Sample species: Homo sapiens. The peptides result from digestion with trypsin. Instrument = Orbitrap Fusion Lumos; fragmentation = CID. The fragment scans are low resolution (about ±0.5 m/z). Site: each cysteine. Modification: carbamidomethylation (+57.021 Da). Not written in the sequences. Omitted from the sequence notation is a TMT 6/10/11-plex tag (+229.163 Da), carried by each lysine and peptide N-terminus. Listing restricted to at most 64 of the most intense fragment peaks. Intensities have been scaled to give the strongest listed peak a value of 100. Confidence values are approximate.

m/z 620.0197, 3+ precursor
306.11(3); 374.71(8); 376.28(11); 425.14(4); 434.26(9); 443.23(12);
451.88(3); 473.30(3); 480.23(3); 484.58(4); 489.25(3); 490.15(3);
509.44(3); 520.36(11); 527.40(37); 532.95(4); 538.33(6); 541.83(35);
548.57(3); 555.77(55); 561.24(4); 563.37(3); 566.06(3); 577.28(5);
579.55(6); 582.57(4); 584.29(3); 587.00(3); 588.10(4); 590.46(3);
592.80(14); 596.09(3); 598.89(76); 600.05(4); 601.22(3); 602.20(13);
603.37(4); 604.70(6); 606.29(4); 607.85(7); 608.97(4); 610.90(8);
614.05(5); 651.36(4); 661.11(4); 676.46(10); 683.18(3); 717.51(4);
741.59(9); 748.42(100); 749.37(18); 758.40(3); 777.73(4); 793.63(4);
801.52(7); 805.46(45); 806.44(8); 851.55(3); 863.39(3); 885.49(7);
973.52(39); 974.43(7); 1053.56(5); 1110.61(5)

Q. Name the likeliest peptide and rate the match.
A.
  LYGLEPAHPLLYSR - 99%

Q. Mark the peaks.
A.
425.14	y3
538.33	y4
651.36	y5
748.42	y6
374.71	y6++
885.49	y7
443.23	y7++
1053.56	y9
527.40	y9++
758.40	y13++
563.37	b3
676.46	b4
805.46	b5
973.52	b7
1110.61	b8
555.77	b8++
717.51	b11++
520.36	y4-H2O
434.26	y7-H2O++
749.37	y6 M+1
806.44	b5 M+1
974.43	b7 M+1

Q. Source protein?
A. Probable fibrosin-1 (FBRS, Q9HAH7), residues 395 to 408.